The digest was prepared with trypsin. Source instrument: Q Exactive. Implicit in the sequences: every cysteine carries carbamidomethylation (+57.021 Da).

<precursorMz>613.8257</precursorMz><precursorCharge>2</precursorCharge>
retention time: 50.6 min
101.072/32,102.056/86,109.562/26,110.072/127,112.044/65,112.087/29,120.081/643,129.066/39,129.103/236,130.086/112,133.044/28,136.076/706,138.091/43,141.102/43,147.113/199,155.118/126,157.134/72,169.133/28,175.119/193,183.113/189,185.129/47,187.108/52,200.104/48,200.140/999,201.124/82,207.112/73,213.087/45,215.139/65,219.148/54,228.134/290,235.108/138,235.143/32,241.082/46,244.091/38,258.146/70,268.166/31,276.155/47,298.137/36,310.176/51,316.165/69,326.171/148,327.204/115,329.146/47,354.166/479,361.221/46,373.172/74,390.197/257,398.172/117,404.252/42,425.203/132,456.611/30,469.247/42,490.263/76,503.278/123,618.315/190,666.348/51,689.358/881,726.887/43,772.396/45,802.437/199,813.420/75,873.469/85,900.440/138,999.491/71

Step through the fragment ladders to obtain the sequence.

Neutral mass 1225.637 Da (precursor m/z 613.8257, 2+).

y series, C-terminal end first, starting from the mass of water plus a proton (19.018):
y1 175.119: +156.101 = R
y3 361.221: +186.102 = a gap that fits S + V (order open)
y4 490.263: +129.042 = E
y5 618.315: +128.052 = Q
y6 689.358: +71.043 = A
y7 802.437: +113.079 = L/I
What is left from the last y ion to MH+: 424.21 = an unresolved gap

b ladder from the N-terminus, baseline proton = 1.007:
b? 241.082: +240.075 = an unresolved gap
b? 354.166: +113.084 = L/I
b? 425.203: +71.037 = A

Putting the steps together: (240.075 Da)LALAQE(186.102 Da)R. This is not a full sequence. Each L may be isoleucine.

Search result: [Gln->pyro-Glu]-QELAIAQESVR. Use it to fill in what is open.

240.075 = [Gln->pyro-Glu]-QE (calculated 240.075)
186.102 = SV (calculated 186.100)
Peptide mass: 1225.630 Da (calculated).

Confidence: fairly high, 95%
Fragment matches:
- 175.119: y(1)
- 361.221: y(3)
- 490.263: y(4)
- 618.315: y(5)
- 689.358: y(6)
- 802.437: y(7)
- 241.082: b(2)
- 354.166: b(3)
- 425.203: b(4)
- 213.087: a(2)
- 326.171: a(3)
- 329.146: internal AQE
- 101.072: immonium Q
- 102.056: immonium E
- 112.087: immonium R-NH3
Likely also present: NLVSFYINEK, charge 2, m/z 613.83; its peaks: y(1) 147.113, b(2) 228.134, y(2) 276.155, b(3) 327.204, y(3) 390.197, y(5) 666.348, y(7) 900.440